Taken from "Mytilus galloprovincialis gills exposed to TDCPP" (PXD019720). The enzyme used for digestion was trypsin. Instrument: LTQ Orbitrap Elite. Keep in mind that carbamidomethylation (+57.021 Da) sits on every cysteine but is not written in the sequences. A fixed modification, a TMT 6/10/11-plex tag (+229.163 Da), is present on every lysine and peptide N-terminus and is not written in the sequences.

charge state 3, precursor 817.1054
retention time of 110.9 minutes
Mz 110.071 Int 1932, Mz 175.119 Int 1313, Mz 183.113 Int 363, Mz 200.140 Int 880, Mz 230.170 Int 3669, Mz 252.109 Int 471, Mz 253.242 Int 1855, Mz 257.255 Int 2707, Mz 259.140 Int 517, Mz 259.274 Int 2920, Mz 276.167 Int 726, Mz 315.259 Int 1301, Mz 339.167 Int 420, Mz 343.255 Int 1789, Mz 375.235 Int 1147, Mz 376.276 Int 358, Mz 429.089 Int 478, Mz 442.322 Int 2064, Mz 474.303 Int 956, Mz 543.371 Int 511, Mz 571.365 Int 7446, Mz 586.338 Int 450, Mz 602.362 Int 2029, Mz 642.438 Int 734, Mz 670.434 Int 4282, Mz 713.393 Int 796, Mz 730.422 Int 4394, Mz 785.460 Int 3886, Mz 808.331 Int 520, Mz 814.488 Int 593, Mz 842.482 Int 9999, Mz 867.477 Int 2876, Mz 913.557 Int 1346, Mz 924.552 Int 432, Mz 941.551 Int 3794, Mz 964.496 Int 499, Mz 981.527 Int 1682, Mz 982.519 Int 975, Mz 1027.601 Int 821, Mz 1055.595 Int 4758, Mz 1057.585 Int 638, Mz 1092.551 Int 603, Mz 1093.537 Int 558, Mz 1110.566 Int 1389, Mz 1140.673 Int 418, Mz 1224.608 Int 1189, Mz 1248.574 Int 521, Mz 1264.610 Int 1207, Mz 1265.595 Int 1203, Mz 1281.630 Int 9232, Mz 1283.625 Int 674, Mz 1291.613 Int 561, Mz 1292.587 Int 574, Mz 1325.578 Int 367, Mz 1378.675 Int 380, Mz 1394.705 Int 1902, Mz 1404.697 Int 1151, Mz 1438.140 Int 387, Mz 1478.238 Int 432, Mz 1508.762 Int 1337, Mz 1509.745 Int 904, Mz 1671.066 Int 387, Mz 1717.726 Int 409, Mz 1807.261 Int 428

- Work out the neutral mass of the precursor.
  Using (m/z − 1.00728) × 3, the mass is 2448.294 Da.

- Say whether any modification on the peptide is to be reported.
  Yes. The peptide carries the following: deamidation on N5.

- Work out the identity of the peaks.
  - y1 +R, 175.119
- y2 +T, 276.167
- y3 +V, 375.235
- y4 +V, 474.303
- y5 +Q, 602.362
- y6 +Q, 730.422
- y7 +H, 867.477
- y8 +N, 981.527
- y9 +E, 1110.566
- y10 +N, 1224.608
- y11 +G, 1281.630
- y12 +I, 1394.705
- y13 +N, 1508.762
- b1 +I, 343.255
- b2 +V, 442.322
- b3 +E, 571.365
- b4 +V, 670.434
- b5 +N(deam), 785.460
- b6 +G, 842.482
- b7 +V, 941.551
- b8 +N, 1055.595
- y2-NH3, 259.140
- y6-NH3, 713.393
- y8-NH3, 964.496
- y9-H2O, 1092.551
- y9-NH3, 1093.537
- y11-NH3, 1264.610
- a1, 315.259
- a3, 543.371
- a4, 642.438
- a6, 814.488
- a7, 913.557
- a8, 1027.601
- int NH, 252.109
- imm H, 110.071
- whole tag, 230.170

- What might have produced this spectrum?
  IVEVN(deam)GVNIGNENHQQVVTR (very high, 99%)

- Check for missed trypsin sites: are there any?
  Count: 0.

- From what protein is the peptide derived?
  Na(+)/H(+) exchange regulatory cofactor NHE-RF1 (MGAL_10B090183, A0A8B6EU84), residues 59 to 78.

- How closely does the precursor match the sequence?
  The error is +0.8 ppm relative to the theoretical m/z of 817.1047.

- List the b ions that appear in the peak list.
  b1, b2, b3, b4, b5, b6, b7 and b8.